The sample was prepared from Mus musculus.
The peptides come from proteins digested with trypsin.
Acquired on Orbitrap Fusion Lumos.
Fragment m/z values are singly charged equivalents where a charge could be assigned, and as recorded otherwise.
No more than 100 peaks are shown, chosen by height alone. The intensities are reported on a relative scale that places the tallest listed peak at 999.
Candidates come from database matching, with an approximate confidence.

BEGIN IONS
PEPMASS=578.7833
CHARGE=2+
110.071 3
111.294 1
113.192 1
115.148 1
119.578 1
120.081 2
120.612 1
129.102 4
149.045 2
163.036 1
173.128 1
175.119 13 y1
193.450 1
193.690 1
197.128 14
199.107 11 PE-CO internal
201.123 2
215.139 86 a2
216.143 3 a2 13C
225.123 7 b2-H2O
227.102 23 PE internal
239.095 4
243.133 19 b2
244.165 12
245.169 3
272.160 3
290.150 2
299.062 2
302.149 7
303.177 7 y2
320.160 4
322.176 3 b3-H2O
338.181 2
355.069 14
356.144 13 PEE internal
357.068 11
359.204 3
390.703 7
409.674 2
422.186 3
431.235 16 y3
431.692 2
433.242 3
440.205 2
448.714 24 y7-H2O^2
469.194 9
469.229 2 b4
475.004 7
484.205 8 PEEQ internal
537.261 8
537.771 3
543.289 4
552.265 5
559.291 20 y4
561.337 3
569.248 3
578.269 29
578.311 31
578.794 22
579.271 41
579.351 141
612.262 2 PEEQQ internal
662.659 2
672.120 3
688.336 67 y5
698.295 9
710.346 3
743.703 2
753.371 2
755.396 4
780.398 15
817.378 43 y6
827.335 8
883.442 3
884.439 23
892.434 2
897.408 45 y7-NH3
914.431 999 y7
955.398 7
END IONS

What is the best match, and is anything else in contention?
1. ELPEEQQQR (confident)

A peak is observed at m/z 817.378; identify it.
The annotation at m/z 817.378 is y6, which stands for the last 6 residues (EEQQQR), charge 1+.

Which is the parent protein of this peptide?
Serine/threonine-protein phosphatase 6 regulatory subunit 1 (Ppp6r1, Q7TSI3), residues 493 to 501.

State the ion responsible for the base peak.
The m/z 914.431 peak is y7, meaning the last 7 residues (PEEQQQR), charge 1+.

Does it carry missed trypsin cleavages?
None.